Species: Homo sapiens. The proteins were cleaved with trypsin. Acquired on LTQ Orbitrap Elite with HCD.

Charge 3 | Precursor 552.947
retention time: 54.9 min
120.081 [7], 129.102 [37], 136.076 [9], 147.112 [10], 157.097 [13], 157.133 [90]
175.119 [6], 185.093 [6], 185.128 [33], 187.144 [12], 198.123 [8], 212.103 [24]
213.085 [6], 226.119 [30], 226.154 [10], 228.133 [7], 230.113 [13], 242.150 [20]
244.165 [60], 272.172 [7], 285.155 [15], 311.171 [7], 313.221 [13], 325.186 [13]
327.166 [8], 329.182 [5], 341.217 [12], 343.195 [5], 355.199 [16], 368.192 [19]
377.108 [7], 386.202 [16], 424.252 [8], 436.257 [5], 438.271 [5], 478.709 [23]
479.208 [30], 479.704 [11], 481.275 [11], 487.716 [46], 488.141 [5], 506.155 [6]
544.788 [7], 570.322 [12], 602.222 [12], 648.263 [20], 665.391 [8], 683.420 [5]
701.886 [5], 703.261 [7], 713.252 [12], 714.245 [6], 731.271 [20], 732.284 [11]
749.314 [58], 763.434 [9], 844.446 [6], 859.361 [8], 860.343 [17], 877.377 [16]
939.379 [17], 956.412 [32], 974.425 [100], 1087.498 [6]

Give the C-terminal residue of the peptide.
K (lysine).

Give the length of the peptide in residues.
15 residues long.

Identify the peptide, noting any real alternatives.
ALGVQTLPQTC(+57.02)DEPK [99%]

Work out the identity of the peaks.
  974.425 y8
  157.133 a2
  244.165 y2
  749.314 y6
  487.716 y8 2+
  129.102 y1-H2O
  185.128 b2
  956.412 y8-H2O
  479.208 y8-NH3 2+
  226.119 internal PQ
  212.103 internal QT-H2O
  478.709 y8-H2O 2+
  242.150 b3
  648.263 y5
  860.343 y7-NH3
  355.199 y3-H2O
  386.202 internal GVQT
  877.377 y7
  285.155 internal GVQ
  157.097 internal GV
  325.186 internal QTL-H2O
  230.113 internal QT
  313.221 a4
  602.222 internal PQTC(+57.02)D
  341.217 b4
  570.322 b6
  732.284 y6-NH3
  147.112 y1
  226.154 y2-H2O
  763.434 b8-NH3
  665.391 b7-H2O
  327.166 internal PQT
  198.123 internal PQ-CO
  859.361 y7-H2O
  228.133 internal VQ
  311.171 internal VQT-H2O
  506.155 internal TC(+57.02)DE
  1087.498 y9
  343.195 internal QTL
  329.182 internal VQT

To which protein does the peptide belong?
Alpha-2-macroglobulin (A2M, P01023), residues 1342 to 1356.